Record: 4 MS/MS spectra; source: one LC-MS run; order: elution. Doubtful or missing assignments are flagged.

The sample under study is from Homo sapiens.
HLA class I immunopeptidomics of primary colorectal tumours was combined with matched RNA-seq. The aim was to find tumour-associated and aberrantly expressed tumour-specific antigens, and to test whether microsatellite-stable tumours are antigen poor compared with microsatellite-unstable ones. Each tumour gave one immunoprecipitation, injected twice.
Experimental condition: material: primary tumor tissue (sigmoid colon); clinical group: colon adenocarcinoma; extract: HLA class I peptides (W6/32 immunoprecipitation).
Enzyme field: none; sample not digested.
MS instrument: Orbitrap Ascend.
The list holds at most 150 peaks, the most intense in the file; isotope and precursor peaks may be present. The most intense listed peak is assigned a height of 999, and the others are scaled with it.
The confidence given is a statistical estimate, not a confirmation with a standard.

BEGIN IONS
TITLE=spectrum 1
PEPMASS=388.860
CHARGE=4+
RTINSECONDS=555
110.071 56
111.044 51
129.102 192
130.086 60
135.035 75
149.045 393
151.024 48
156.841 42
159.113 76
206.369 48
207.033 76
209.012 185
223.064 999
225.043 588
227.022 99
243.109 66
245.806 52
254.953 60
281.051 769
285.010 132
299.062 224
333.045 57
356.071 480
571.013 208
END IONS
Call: unassigned
Observed mass: 1551.411 Da

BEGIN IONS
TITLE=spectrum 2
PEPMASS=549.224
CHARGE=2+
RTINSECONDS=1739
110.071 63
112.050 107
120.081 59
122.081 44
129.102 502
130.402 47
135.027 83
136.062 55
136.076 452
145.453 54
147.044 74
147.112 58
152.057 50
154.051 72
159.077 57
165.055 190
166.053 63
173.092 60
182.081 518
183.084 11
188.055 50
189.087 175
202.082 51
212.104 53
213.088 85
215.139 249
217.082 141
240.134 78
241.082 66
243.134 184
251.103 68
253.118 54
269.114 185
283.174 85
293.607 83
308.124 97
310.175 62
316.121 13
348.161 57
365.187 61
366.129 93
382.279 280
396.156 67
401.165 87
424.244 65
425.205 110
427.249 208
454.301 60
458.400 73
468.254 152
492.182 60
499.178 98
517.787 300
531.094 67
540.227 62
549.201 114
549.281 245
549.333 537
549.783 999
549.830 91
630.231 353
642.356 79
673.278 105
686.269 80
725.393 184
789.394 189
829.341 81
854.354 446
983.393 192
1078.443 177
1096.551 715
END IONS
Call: no peptide assigned
Observed mass: 1096.433 Da

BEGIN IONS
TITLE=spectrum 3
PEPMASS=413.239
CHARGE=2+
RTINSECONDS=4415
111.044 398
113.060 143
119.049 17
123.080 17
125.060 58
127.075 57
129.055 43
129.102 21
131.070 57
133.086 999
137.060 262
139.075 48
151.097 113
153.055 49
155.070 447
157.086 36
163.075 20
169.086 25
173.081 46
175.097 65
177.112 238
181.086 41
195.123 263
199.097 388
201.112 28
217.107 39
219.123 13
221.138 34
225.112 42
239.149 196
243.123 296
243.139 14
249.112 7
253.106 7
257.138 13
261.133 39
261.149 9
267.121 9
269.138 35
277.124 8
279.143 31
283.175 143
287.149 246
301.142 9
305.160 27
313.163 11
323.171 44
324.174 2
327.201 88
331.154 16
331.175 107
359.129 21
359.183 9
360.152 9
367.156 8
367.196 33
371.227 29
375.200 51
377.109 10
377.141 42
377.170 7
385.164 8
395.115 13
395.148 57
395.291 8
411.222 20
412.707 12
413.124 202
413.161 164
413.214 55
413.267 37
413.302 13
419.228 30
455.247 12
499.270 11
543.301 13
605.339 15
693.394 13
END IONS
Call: not identified
Observed mass: 824.463 Da

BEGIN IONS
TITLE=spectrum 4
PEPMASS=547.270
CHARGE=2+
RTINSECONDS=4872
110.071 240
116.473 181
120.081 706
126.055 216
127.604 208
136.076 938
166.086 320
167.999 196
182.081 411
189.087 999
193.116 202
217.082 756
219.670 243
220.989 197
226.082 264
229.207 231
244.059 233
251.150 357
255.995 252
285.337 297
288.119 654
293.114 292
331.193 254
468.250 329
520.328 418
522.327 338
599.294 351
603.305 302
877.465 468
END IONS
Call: SEAVYQHLF
Reliability: 45%
Observed mass: 1092.525 Da
Peak assignments:
- y(1)+ +F, 166.086
- y(7)+, 877.465
- b(2)+ +SE, 217.082
- b(3)+ +A, 288.119
- a(2)+, 189.087
- HL internal, 251.150
- H immonium, 110.071
- F immonium, 120.081
- Y immonium, 136.076